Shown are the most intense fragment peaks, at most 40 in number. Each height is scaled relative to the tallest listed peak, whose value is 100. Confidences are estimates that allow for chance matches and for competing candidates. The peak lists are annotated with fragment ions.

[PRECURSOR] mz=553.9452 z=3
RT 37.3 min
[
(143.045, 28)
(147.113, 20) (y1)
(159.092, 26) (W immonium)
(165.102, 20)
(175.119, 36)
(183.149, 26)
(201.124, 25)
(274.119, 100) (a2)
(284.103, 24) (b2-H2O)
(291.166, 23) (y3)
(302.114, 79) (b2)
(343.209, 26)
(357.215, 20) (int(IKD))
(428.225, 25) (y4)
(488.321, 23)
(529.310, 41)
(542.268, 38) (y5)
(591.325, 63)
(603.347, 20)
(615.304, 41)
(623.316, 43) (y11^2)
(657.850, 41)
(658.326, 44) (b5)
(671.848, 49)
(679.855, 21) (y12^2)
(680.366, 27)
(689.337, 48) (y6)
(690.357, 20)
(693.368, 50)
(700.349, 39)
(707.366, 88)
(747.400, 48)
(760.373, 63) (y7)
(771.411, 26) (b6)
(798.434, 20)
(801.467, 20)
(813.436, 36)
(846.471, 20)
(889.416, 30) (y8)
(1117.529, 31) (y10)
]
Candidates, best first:
* DWIKDIEAFNHGSK (prob. 0.99)
PTMs: none | Formula: C75H110N20O23 | Error: +5.1 ppm | Intensity explained: 45% | Bonds covered: 11 of 13 | Order taken from the database: D1-W2, G12-S13

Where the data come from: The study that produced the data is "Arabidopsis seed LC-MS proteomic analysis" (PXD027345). Sample origin: Arabidopsis thaliana. The study follows total protein levels in Arabidopsis seeds at five physiological stages of germination: dry seed and 6, 26, 48 and 72 hours after imbibition, each in three biological replicates. The proteome was compared with total and polysome-associated mRNA from the same extracts to test whether changes in polysome association precede changes in protein abundance. Sample conditions: strain: Columbia-0; material: germinating seeds; genotype: wild type; extract: total protein, chloroform/methanol precipitation, tryptic digest. The sample was digested using trypsin. Recorded with HCD fragmentation (instrument: Q Exactive HF).